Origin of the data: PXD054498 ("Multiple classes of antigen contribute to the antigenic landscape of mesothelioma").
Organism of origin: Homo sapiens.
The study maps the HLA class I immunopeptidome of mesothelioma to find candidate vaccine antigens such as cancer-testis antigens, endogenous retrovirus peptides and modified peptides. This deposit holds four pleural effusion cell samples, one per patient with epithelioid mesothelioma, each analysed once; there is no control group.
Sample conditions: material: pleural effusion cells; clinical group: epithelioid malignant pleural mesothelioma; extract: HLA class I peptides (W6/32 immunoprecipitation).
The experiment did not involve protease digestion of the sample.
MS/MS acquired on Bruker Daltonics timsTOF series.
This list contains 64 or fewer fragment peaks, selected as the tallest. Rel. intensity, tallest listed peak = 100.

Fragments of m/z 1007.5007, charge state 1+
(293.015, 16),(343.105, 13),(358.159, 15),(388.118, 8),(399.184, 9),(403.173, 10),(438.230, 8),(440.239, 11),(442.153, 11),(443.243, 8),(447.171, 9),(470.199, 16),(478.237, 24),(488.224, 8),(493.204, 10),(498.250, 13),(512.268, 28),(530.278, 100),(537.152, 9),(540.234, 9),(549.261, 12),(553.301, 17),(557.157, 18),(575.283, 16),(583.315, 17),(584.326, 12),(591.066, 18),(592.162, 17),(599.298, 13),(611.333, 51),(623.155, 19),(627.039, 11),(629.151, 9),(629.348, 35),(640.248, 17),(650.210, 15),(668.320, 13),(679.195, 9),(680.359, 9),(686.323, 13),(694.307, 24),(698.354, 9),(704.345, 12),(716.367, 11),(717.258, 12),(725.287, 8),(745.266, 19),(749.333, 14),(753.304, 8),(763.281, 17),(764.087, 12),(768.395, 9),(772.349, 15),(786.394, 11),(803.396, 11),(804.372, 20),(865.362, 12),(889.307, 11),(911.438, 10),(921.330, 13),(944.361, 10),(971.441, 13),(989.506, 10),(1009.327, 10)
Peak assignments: 478.237 -> y4; 694.307 -> y6 +TD; 530.278 -> b5; 629.348 -> b6 +V; 716.367 -> b7 +S; 803.396 -> b8 +S; 512.268 -> b5-H2O; 611.333 -> b6-H2O; 698.354 -> b7-H2O; 989.506 -> p-H2O
Best hit: VTITDVSSW (prob. 0.99)
Modifications: none
Chemical formula: C45H70N10O16
Theoretical neutral mass: 1006.4971 Da
Precursor mass error: -3.7 ppm
Share of listed intensity explained: 31%
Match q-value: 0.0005
Protein match: Obscurin-like protein 1 (OBSL1, O75147)
Species: Homo sapiens